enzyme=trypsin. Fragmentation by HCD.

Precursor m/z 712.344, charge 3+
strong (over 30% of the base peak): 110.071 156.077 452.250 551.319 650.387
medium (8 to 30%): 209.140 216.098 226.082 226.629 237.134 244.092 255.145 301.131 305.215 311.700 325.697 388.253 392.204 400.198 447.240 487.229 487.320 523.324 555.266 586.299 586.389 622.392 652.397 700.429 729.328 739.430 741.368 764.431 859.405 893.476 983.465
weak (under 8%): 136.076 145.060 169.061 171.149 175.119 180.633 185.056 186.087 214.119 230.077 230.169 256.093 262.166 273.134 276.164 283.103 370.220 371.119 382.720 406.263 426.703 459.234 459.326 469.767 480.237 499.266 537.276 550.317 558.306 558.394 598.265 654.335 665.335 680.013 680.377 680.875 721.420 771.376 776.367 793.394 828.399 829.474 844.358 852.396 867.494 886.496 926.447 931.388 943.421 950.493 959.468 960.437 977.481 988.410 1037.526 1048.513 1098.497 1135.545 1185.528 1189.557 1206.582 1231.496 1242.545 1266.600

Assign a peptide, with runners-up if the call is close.
[TMTpro]-M[Oxidation]VVNEGSDGGQSVYHVH (almost certain)

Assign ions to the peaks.
immonium H: 110.071
immonium Y: 136.076
int(GS): 145.060
y1: 156.077
int(GQ): 186.087
int(VN): 214.119
int(QS): 216.098
int(NE-H2O): 226.082
int(DGG): 230.077
y2-H2O: 237.134
int(NE): 244.092
y2: 255.145
int(YH-CO): 273.134
int(YH): 301.131
intact tag: 305.215
y3: 392.204
int(VYH): 400.198
y7-NH3^2+: 426.703
b1: 452.250
int(SVYH): 487.229
b2-CH4SO: 487.320
int(VYHV): 499.266
a2: 523.324
b2: 551.319
y4: 555.266
b3-CH4SO: 586.389
a3: 622.392
b3: 650.387
y5: 654.335
b4-CH4SO: 700.429
y6: 741.368
b4: 764.431
b5-CH4SO: 829.474
y7-NH3: 852.396
b6-CH4SO: 886.496
b5: 893.476
y8: 926.447
b6: 950.493
y9: 983.465
b7: 1037.526
y10: 1098.497
y11: 1185.528
y12: 1242.545
b10: 1266.600

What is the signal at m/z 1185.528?
The ion observed at m/z 1185.528 is y11. It represents the last 11 residues (SDGGQSVYHVH), charge 1+.

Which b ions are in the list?
b1, b2, b3, b4, b5, b6, b7 and b10.

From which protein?
Adenosine 5'-monophosphoramidase HINT1 (HINT1, P49773), residues 96 to 112.

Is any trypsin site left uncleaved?
None.